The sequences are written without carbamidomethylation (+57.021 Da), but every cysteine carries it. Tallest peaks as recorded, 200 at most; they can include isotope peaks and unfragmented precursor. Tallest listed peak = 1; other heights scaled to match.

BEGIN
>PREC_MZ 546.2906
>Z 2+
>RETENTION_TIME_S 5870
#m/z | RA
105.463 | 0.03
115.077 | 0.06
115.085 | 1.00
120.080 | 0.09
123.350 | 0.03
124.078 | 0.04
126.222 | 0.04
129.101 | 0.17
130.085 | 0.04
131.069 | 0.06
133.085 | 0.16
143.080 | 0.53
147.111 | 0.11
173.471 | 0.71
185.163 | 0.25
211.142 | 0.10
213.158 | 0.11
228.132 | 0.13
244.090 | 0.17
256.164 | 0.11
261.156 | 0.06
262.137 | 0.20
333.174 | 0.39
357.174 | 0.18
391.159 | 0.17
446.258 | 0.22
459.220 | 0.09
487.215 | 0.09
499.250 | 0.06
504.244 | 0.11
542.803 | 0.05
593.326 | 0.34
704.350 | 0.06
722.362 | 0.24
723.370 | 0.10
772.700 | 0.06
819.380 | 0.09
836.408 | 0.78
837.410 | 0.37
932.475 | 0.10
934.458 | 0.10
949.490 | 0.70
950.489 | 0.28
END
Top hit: (+43.01)-VLNEFLADK
How sure: highly likely, 85%
Modified residues: carbamylation on the N-terminus
Molecular formula: C49H78N12O16
Intensity explained: 76%
Bonds covered: 8 of 8
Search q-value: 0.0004
Protein: Elongation factor 1-beta (ROHU_015529, A0A498NP09)
Protein positions: 14-22
Precursor neutral mass: 1090.567 Da
Residues the ladder does not order: none
Ions assigned:
a1	115.085
F immonium	120.080
y1-H2O	129.101
y1-NH3	130.085
b1	143.080
y1	147.111
int. LN	228.132
int. NE	244.090
b2	256.164
int. FL	261.156
y2	262.137
y3	333.174
int. LNE	357.174
int. NEF	391.159
y4	446.258
b4	499.250
int. LNEF	504.244
y5	593.326
y6-H2O	704.350
y6	722.362
y6 M+1	723.370
y7-NH3	819.380
y7	836.408
y7 M+1	837.410
y8	949.490
y8 M+1	950.489

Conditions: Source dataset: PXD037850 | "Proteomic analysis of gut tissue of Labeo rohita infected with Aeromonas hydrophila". Sampled organism(s): Labeo rohita. Sample details: material: intestine tissue; treatment: vehicle (PBS injection); time: 48 hours post infection. Proteolytic enzyme: trypsin. Instrument: Orbitrap Fusion; fragmentation: HCD.